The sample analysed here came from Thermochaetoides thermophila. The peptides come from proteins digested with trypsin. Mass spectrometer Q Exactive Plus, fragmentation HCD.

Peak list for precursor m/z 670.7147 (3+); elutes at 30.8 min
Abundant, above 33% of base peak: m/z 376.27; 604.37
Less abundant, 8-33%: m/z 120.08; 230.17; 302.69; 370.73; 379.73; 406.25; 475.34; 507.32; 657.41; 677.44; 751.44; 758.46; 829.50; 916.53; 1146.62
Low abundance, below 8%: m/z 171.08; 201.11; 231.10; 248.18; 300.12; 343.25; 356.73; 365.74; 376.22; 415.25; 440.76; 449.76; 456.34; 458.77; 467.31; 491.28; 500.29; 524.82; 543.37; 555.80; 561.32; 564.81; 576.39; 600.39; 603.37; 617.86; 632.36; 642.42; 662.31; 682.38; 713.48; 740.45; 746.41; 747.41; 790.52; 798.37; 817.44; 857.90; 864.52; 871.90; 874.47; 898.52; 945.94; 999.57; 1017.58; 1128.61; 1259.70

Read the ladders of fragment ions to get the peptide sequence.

With m/z 670.7147 and charge 3+, the precursor has a neutral mass of 2009.122 Da.

y series, read from the C-terminus, starting from water plus a proton (19.018):
y1 376.27: +357.25 = K(+229.16)
y2 507.32: +131.05 = M
y3 604.37: +97.05 = P
y4 751.44: +147.07 = F
y5 864.52: +113.08 = L/I
Last y ion to MH+: 1145.61 = a gap (residues unknown)

b series, reading in from the N-terminus, initial value a proton (1.007):
b1 343.25: +342.24 = L/I with the terminal +229.16
b2 456.34: +113.09 = L/I
b3 543.37: +87.03 = S
b4 657.41: +114.04 = N
b5 758.46: +101.05 = T
b6 829.50: +71.04 = A
b7 916.53: +87.03 = S
b8 1017.58: +101.05 = T
b9 1146.62: +129.04 = E
b10 1259.70: +113.08 = L/I

The matching sequence is (+229.16)-ILSNTASTELFPMK(+229.16), which has a calculated mass of 2009.127 Da. Telling L from I takes more than these masses.

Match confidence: 0.99
Assignments: 604.37 y3, 376.27 y1, 751.44 y4, 120.08 imm(F), 829.50 b6, 1146.62 b9, 758.46 b5, 302.69 y3++, 507.32 y2, 230.17 whole tag, 916.53 b7, 657.41 b4, 740.45 b5-H2O, 999.57 b8-H2O, 898.52 b7-H2O, 1259.70 b10, 864.52 y5, 456.34 b2, 343.25 b1, 543.37 b3, 231.10 int. TE, 1128.61 b9-H2O, 1017.58 b8, 376.22 y4++